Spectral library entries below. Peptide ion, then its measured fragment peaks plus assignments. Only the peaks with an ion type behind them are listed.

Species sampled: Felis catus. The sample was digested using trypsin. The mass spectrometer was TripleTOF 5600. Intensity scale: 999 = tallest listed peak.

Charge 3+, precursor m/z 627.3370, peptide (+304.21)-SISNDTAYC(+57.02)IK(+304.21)
133.042 121 Imm-C(cam)
136.075 531 Imm-Y
305.211 221 tag ion
392.241 211 b1
451.313 999 y1
477.331 91 a2
487.314 172 b2-H2O
505.324 235 b2
564.407 189 y2
592.371 114 b3
706.418 97 y3-H2O
724.437 207 y3
821.433 255 b5
887.490 140 y4
904.482 89 b6-H2O
922.484 99 b6
965.515 137 a7
975.523 104 b7-H2O
993.511 204 b7
Conf.: secure

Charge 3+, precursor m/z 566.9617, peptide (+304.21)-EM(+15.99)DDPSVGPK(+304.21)
305.209 342 tag ion
434.252 770 b1
548.370 999 y2
581.287 342 b2
605.401 428 y3
632.318 466 b3-CH4SO
696.331 276 b3
704.466 190 y4
793.333 315 b4-H2O
811.331 760 b4
977.429 228 b6-H2O
995.425 266 b6
Conf.: secure

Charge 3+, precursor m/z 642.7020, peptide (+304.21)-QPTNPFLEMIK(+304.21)
433.275 999 b1
564.401 435 y2
613.362 132 b3-H2O
695.436 217 y3
717.416 110 a4
727.406 199 b4-H2O
745.427 659 b4
806.489 114 y4-H2O
824.461 181 b5-H2O
842.460 222 b5
989.533 163 b6
1231.662 113 b8
Conf.: secure